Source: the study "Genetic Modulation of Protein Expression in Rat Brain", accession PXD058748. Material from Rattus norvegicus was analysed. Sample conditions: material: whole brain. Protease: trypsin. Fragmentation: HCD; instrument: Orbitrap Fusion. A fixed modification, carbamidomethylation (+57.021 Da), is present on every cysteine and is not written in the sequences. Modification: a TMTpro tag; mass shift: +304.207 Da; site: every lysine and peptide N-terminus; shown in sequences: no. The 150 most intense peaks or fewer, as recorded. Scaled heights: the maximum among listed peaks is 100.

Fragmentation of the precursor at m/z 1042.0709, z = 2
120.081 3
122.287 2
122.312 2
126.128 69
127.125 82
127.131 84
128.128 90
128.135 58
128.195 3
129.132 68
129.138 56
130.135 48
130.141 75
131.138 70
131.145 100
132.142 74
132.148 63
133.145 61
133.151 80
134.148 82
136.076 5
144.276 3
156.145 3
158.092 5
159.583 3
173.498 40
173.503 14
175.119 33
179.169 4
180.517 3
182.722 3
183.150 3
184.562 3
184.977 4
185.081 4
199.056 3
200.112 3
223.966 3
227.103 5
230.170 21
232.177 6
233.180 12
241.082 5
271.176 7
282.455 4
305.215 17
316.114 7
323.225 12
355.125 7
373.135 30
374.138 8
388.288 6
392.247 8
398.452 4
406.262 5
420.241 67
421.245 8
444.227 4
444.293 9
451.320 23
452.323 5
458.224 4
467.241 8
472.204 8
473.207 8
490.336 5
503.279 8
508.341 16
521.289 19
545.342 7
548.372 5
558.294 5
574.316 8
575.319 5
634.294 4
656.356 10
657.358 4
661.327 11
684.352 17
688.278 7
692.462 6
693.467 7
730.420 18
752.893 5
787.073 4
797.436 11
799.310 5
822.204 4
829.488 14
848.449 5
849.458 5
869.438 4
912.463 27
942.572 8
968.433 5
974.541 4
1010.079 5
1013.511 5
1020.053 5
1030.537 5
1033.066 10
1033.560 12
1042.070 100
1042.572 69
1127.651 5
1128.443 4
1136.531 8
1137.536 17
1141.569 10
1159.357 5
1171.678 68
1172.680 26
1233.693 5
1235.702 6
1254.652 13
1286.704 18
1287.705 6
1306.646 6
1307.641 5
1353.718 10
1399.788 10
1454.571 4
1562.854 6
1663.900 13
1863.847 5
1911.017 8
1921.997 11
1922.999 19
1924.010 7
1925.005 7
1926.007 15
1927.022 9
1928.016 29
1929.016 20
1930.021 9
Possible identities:
1. DTYLDTQIVGQTGVIR [99%]
Formula: C85[13C]7H152N22[15N]2O30
Theoretical neutral mass: 2082.1282 Da
Error: -0.4 ppm
Organism: Rattus norvegicus
Order taken from the database: G10-Q11, G13-I15
Peak assignments: reporter ion 126.128, reporter ion 127.125, reporter ion 127.131, reporter ion 128.128, reporter ion 128.135, reporter ion 129.132, reporter ion 129.138, reporter ion 130.135, reporter ion 130.141, reporter ion 131.138, reporter ion 131.145, reporter ion 132.142, reporter ion 132.148, reporter ion 133.145, reporter ion 133.151, reporter ion 134.148, Y immonium 136.076, y1-NH3 158.092, y1 175.119, y2-NH3 271.176, cleaved tag 305.215, a1 392.247, b1 420.241, b1 isotope 421.245, y4 444.293, int. LDTQ 458.224, b2-H2O 503.279, b2 521.289, y5 545.342, a3 656.356, a3 isotope 657.358, b3 684.352, y7 730.420, b4 797.436, y8 829.488, b5 912.463, y9 942.572, b6 1013.511, precursor-H2O++ 1033.066, precursor-H2O++ isotope 1033.560, precursor++ 1042.070, precursor++ isotope 1042.572, b7 1141.569, y11 1171.678, y11 isotope 1172.680, b8 1254.652, y12 1286.704, y12 isotope 1287.705, b9 1353.718, y13 1399.788, y14 1562.854, y15 1663.900